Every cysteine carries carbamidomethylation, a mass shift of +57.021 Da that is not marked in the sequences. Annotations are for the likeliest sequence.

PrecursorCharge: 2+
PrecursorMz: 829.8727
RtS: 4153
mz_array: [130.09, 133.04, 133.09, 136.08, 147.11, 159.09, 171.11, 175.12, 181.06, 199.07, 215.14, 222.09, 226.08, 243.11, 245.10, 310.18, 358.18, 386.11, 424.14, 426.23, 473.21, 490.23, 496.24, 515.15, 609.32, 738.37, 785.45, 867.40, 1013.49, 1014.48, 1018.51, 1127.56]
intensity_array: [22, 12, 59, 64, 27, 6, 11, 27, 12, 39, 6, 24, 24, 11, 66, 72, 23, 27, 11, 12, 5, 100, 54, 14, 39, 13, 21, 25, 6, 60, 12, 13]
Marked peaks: {"y1-NH3": 130.09, "imm. C(cam)": 133.04, "imm. Y": 136.08, "y1": 147.11, "internal LG": 171.11, "b2-NH3": 226.08, "b2": 243.11, "y2": 310.18, "b3-NH3": 386.11, "y4": 496.24, "b4-NH3": 515.15, "y5": 609.32, "y6": 738.37, "y7": 867.40, "y8": 1014.48, "y9": 1127.56}
Match: QNCELFEQ[Deamidated]LGEYK (99%)
PTMs: deamidation on Q8 | Elemental formula: C72H107N17O26S | Error: +0.9 ppm | Share of listed intensity explained: 53% | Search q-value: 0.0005 | Residues whose order the peaks leave open: Q1-N2, C3-E4, G10-E11

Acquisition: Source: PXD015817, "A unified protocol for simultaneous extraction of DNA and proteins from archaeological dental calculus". Species sampled: Homo sapiens. Calculus UV irradiated, milled and subsampled; proteins extracted with the unified DNA/protein protocol or modified FASP from 2 or 10 mg; tryptic digests run by nanoLC-MS/MS on a Q Exactive HF with an ACQUITY UPLC M-Class system. The peptides come from proteins digested with trypsin.